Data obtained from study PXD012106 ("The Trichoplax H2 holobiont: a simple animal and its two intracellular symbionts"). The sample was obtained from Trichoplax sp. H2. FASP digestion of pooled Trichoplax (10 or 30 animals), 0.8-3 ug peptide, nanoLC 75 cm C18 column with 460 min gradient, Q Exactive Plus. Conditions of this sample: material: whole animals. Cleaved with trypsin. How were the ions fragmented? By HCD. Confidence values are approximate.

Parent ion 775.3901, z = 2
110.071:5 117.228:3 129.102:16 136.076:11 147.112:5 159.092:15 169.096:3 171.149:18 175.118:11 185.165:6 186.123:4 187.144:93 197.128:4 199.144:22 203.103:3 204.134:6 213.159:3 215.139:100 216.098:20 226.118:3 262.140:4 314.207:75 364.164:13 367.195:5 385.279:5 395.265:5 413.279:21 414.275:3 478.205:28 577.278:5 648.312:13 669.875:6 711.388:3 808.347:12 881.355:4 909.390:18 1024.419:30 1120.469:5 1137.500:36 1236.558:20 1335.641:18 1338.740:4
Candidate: TIVVLDTC[Carbamidomethyl]AVNC[Carbamidomethyl]GK - 99%
Calculated monoisotopic mass: 1548.7640 Da | Bond coverage: 12 of 13 | Observed mass: 1548.766 Da | Stretches of unproven order: T1-I2
Ion assignments:
y1	147.112
y2	204.134
y3	364.164
y4	478.205
y5	577.278
y6	648.312
y7	808.347
y8	909.390
y9	1024.419
y10	1137.500
y11	1236.558
y12	1335.641
b2	215.139
b3	314.207
b4	413.279
y1-H2O	129.102
y2-H2O	186.123
y10-NH3	1120.469
b2-H2O	197.128
b4-H2O	395.265
a2	187.144
a4	385.279
internal VV-CO	171.149
internal IV-CO	185.165
internal VV	199.144
internal IV	213.159